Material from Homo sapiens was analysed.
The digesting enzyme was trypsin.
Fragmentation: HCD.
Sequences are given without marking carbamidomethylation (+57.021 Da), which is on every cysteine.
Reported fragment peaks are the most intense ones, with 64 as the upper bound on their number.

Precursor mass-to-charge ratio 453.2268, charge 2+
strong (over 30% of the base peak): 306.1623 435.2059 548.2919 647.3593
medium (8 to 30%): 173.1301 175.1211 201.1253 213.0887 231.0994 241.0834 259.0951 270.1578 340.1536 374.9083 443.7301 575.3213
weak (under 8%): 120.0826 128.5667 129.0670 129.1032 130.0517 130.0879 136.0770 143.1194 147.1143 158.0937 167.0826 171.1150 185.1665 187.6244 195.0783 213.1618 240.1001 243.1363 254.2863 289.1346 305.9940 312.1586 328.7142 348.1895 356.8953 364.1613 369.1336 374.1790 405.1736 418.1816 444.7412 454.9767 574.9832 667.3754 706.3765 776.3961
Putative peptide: Q[Deamidated]EVLEMR
Certainty: secure, 99%
Molecular formula: C37H64N10O14S | Share of listed intensity explained: 66%
Marked peaks: 158.0937 = y1-NH3, 175.1211 = y1, 185.1665 = internal VL-CO, 213.1618 = internal VL, 231.0994 = a2, 241.0834 = b2-H2O, 243.1363 = internal LE, 259.0951 = b2, 289.1346 = y2-NH3, 306.1623 = y2, 340.1536 = b3-H2O, 374.1790 = internal LEM, 418.1816 = y3-NH3, 435.2059 = y3, 548.2919 = y4, 647.3593 = y5